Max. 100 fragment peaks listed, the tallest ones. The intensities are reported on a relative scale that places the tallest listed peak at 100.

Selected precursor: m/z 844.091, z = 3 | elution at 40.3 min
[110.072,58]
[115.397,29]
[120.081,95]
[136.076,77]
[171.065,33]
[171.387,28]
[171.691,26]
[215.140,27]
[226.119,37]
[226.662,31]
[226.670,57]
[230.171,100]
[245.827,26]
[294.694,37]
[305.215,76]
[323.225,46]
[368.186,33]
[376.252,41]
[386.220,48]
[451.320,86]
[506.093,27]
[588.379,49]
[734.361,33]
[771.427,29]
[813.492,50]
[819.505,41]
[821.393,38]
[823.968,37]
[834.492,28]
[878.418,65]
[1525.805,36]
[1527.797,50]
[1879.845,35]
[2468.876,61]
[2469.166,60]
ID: [TMTpro]-DANESGFESYEALPQHK[TMTpro]
Confidence: high, 90%
Also possible: none
Modified residues: a TMTpro tag on the N-terminus and a TMTpro tag on K17
Monoisotopic mass: 2529.2633 Da
Explained intensity: 41%
Backbone bonds with an ion: 6 of 16
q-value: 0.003
Species: Homo sapiens
Precursor neutral mass: 2529.251 Da
Peptide ends: one end was not made by the enzyme
Residues whose order the peaks leave open: D1-E4, F7-L13, P14-Q15
Matched peaks: {"imm(F)": 120.081, "y1": 451.320, "imm(Y)": 136.076, "cleaved tag": 305.215, "b6": 878.418, "imm(H)": 110.072, "y4": 813.492, "y2": 588.379, "b5": 821.393, "y2(2+)": 294.694, "b4": 734.361}

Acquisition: Sample from Homo sapiens. Recorded for this sample: strain: LNCaP; material: nuclear lysate. Proteins were proteolysed with trypsin. Instrument used: Orbitrap Exploris 480. Fragmentation used: HCD.